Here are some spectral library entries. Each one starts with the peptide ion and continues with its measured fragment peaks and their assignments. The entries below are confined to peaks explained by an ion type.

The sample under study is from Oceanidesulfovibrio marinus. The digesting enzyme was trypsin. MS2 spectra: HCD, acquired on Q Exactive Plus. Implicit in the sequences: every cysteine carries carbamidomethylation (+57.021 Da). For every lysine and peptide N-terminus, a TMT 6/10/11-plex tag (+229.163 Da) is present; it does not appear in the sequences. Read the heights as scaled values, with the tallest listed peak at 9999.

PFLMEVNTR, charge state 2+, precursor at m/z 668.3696
102.06; 866 [immonium E] / 112.09; 537 [immonium R-NH3] / 120.08; 1068 [immonium F] / 158.09; 966 [y1-NH3] / 175.12; 5087 [y1]
230.17; 9999 [cleaved tag] / 259.14; 1059 [y2-NH3] / 276.17; 3340 [y2] / 373.18; 1000 [y3-NH3] / 446.30; 577 [a2]
474.29; 1472 [b2] / 489.28; 2428 [y4] / 587.37; 1433 [b3] / 618.32; 533 [y5] / 659.36; 552 [precursor-H2O 2+]
659.85; 443 [precursor-NH3 2+] / 718.42; 1275 [b4] / 749.36; 1036 [y6] / 847.46; 3110 [b5] / 862.45; 898 [y7]
946.53; 1228 [b6] / 1009.51; 753 [y8] / 1060.57; 835 [b7]
Confidence: very high, 99%

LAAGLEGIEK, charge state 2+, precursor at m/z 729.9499
230.17; 9999 [cleaved tag] / 315.26; 1859 [a1] / 343.25; 4396 [b1] / 376.27; 5976 [y1] / 386.30; 467 [a2]
414.29; 3103 [b2] / 485.33; 2275 [b3] / 505.32; 1749 [y2] / 542.35; 1340 [b4] / 618.40; 425 [y3]
655.43; 1401 [b5] / 675.42; 2797 [y4] / 720.94; 1283 [precursor-H2O 2+] / 784.48; 1920 [b6] / 804.46; 1267 [y5]
841.50; 538 [b7] / 917.55; 470 [y6] / 954.58; 786 [b8] / 974.57; 1681 [y7] / 1045.61; 1661 [y8]
1083.62; 785 [b9] / 1116.64; 2525 [y9]
Confidence: very high, 99%

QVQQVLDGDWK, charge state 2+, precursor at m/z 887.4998
230.17; 9976 [cleaved tag] / 330.23; 1490 [a1] / 358.23; 5798 [b1] / 376.28; 5813 [y1] / 457.30; 3327 [b2]
562.35; 9999 [y2] / 585.35; 2810 [b3] / 713.41; 2400 [b4] / 734.40; 5263 [y4] / 812.48; 2524 [b5]
849.43; 1190 [y5] / 878.50; 1361 [precursor-H2O 2+] / 878.99; 3519 [precursor-NH3 2+] / 925.57; 967 [b6] / 962.51; 1754 [y6]
1040.60; 3344 [b7] / 1061.58; 922 [y7] / 1212.64; 3966 [b9] / 1416.77; 995 [y10]
Confidence: very high, 99%

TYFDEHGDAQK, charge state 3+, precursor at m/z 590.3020
110.07; 6522 [immonium H] / 120.08; 935 [immonium F] / 136.08; 1049 [immonium Y] / 230.17; 9999 [cleaved tag] / 331.22; 738 [b1]
376.27; 4908 [y1] / 442.74; 1953 [y6 2+] / 487.31; 1108 [y2-NH3] / 498.26; 883 [y7-H2O 2+] / 504.33; 1146 [y2]
511.74; 1483 [b6 2+] / 540.25; 865 [b7 2+] / 575.37; 1773 [y3] / 597.77; 1804 [b8 2+] / 690.40; 1539 [y4]
730.40; 933 [y5-NH3] / 747.42; 3193 [y5] / 756.38; 3296 [b4] / 885.42; 2537 [b5]
Confidence: very high, 99%